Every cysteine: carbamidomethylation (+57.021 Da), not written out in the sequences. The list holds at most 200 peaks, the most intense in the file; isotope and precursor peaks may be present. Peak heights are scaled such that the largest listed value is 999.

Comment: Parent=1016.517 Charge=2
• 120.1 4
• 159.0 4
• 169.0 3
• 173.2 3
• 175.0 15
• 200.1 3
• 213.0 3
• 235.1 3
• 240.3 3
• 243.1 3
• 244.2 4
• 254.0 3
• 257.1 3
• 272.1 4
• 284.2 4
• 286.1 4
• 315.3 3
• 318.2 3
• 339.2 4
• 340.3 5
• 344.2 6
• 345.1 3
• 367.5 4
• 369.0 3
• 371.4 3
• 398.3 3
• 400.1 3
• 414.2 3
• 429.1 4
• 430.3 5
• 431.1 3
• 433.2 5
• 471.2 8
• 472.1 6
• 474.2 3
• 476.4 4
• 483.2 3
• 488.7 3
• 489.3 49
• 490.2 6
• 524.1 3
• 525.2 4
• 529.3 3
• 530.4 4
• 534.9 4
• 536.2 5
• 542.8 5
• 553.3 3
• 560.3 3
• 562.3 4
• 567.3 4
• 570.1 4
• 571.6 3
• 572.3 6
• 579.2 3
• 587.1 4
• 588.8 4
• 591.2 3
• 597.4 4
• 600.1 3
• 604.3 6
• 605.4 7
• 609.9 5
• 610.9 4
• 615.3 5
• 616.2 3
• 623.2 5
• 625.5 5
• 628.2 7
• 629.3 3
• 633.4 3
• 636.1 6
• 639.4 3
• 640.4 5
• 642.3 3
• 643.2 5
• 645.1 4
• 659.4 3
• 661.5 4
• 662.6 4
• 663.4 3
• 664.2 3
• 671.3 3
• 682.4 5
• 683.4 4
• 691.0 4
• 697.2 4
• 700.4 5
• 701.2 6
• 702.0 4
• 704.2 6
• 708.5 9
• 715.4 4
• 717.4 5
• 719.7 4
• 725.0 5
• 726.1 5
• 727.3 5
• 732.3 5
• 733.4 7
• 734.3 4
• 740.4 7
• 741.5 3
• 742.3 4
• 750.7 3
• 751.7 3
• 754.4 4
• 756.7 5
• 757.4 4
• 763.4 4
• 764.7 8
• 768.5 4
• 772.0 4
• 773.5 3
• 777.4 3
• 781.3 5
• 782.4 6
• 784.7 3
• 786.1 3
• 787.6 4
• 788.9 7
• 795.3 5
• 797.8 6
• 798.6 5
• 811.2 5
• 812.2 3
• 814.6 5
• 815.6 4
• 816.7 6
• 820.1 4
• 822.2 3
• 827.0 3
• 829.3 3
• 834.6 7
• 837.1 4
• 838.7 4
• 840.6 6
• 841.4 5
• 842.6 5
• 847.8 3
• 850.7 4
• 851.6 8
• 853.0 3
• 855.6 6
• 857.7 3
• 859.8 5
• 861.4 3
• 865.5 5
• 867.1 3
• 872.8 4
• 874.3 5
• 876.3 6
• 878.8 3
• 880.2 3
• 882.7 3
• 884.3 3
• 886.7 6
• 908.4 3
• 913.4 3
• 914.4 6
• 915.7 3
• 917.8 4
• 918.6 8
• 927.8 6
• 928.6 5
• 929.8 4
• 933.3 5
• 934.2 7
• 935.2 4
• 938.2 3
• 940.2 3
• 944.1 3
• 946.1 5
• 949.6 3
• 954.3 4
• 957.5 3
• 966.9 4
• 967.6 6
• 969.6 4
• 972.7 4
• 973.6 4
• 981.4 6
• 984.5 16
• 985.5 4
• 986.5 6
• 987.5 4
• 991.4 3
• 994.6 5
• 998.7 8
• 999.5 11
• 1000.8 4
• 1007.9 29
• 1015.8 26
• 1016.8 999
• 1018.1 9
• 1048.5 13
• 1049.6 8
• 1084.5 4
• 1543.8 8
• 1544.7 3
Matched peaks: 175.0 is y1, 200.1 is b2, 257.1 is b3, 344.2 is y2-NH3, 489.3 is y3, 490.2 is y3 13C, 553.3 is b6-NH3, 604.3 is y4, 700.4 is y5-NH3, 717.4 is y5, 855.6 is b8, 984.5 is b9, 985.5 is b9 13C, 1007.9 is parent-H2O++, 1048.5 is y8, 1049.6 is y8 13C, 1543.8 is b14, 1544.7 is b14 13C
Best hit: AQGLTVREEPYAIDQWR
Confidence: 99%
Monoisotopic mass: 2031.0174 Da
Share of listed intensity explained: 9%
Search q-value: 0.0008
Observed mass: 2031.019 Da
Stretches of unproven order: A1-Q2, L4-E8, P10-A12, Q15-W16

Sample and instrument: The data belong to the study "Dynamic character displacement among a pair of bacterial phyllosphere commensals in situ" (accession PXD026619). Species in the dataset: Rhizobium sp. Leaf68 and Sphingomonas sp. Leaf257. Peptides were generated by digestion with trypsin. Fragmentation: HCD; instrument: Orbitrap Fusion. Fragment masses are of low resolution, good to about 0.5 m/z.